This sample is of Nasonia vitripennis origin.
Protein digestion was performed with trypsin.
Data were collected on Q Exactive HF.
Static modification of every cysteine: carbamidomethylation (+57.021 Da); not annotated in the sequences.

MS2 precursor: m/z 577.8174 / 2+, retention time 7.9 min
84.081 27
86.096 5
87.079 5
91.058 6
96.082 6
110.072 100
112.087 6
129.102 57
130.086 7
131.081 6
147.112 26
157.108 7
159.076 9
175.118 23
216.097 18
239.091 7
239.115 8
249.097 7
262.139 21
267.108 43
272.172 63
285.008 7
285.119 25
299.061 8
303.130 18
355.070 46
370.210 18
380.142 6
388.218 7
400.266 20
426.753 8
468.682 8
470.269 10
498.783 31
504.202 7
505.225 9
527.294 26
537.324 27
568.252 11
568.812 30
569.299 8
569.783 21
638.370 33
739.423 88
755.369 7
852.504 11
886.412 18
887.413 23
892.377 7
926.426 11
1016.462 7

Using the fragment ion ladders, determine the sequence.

Precursor m/z = 577.8174, charge = 2+, neutral mass = 1153.620 Da.

Series: y; read from: C-terminus; start: water plus a proton (19.018):
y1 175.118: +156.100 = R
y2 272.172: +97.054 = P
y3 400.266: +128.094 = K
y4 537.324: +137.058 = H
y5 638.370: +101.046 = T
y6 739.423: +101.053 = T
y7 852.504: +113.081 = L/I
Beyond the last y ion, up to the whole peptide (MH+): 302.12 = an unassigned stretch

From a start of one proton (1.007), the b ions read from the N-terminal end:
b2 159.076: +158.069 = a gap, perhaps A + S, or G + T
b3 216.097: +57.021 = G
b4 303.130: +87.033 = S
b 755.369: +452.239 = an unassigned stretch
Subtracting water and the last b ion from MH+: 381.25 = an unassigned stretch

Putting the steps together: [158.069]GSLTTHKPR. This is not a full sequence. Mass does not tell L from I, so L stands for either.

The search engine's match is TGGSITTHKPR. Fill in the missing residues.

Gap 158.069 -> TG (158.069)
The whole peptide comes to 1153.620 Da, against 1153.620 measured.

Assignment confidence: 99%
Assignments: imm K-NH3 (84.081), imm L/I (86.096), imm H (110.072), imm R-NH3 (112.087), a2 (131.081), y1-H2O (157.108), b2 (159.076), y1 (175.118), b3 (216.097), internal TH (239.115), y2 (272.172), b4-H2O (285.119), b4 (303.130), y6²⁺ (370.210), y3 (400.266), y7²⁺ (426.753), y8²⁺ (470.269), y9²⁺ (498.783), y10²⁺ (527.294), y4 (537.324), prec-H2O²⁺ (568.812), prec-NH3²⁺ (569.299), y5 (638.370), y6 (739.423), b8 (755.369), y7 (852.504)